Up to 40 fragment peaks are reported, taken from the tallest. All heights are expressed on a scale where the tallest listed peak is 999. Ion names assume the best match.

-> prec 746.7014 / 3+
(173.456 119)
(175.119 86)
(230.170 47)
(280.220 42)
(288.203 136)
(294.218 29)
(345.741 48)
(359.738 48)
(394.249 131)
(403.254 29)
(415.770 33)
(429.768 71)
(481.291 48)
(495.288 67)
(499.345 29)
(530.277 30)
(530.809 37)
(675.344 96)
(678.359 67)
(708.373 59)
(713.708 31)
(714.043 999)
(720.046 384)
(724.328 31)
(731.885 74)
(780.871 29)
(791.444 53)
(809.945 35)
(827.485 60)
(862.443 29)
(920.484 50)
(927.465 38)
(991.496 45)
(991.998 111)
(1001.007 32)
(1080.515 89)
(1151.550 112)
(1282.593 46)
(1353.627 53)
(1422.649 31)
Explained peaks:
175.119: y(1) +R
288.203: y(2) +L
678.359: y(5) +FNE
791.444: y(6) +I
920.484: y(7) +E
1080.515: y(8) +C(+57.02)
1151.550: y(9) +A
1282.593: y(10) +M
1353.627: y(11) +A
294.218: b(1)²⁺ +(+229.16)-K(+229.16)
359.738: b(2)²⁺ +M
724.328: b(8)²⁺
780.871: b(9)²⁺ +I
1422.649: y(12)-H3PO4
394.249: b(3)-H3PO4²⁺
429.768: b(4)-H3PO4²⁺
495.288: b(5)-H3PO4²⁺
530.809: b(6)-H3PO4²⁺
675.344: b(8)-H3PO4²⁺
731.885: b(9)-H3PO4²⁺
862.443: b(11)-H3PO4²⁺
714.043: precursor-H3PO4³⁺
230.170: cleaved tag
First choice: (+229.16)-K(+229.16)MS(+79.97)AMAC(+57.02)EIFNELR (99%)
Modifications: a TMT 6/10/11-plex tag on the N-terminus, a TMT 6/10/11-plex tag on K1, phosphorylation on S3 and carbamidomethylation on C7 | Elemental formula: C87[13C]8H159N22[15N]2O29PS3 | Calculated mass: 2237.0814 Da | Explained intensity: 67% | Source protein: Kelch-like protein 10 (KLHL10, Q6JEL2) | Residues: 20-33 | Measured neutral mass: 2237.082 Da

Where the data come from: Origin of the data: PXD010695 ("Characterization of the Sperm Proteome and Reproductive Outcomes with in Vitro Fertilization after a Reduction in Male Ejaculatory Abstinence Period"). Sample from Homo sapiens. Experimental condition: material: sperm from semen; clinical group: normal. Proteins were subjected to digestion with trypsin. Spectra were recorded on Orbitrap Fusion using HCD fragmentation.